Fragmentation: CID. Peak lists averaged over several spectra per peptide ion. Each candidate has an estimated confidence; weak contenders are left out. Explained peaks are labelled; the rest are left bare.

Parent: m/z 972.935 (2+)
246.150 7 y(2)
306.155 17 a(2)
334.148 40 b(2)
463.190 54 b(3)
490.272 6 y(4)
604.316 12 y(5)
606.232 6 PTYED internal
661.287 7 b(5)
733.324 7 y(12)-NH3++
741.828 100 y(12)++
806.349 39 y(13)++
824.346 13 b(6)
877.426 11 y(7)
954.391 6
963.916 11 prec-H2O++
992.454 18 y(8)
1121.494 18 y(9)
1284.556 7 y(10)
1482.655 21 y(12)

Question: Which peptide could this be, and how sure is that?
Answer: {"FWEPTYEDC[Carbamidomethyl]LNMIAR": "99%"}

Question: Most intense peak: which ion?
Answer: The peak at m/z 741.828 belongs to y(12)++, i.e. the last 12 residues (PTYEDCLNMIAR), charge 2+.

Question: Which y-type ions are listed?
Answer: y2, y4, y5, y7, y8, y9, y10, y12 and y13.

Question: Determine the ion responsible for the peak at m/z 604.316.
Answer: The ion at m/z 604.316 is y(5), corresponding to the last 5 residues (NMIAR), charge 1+.

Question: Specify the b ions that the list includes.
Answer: b2, b3, b5 and b6.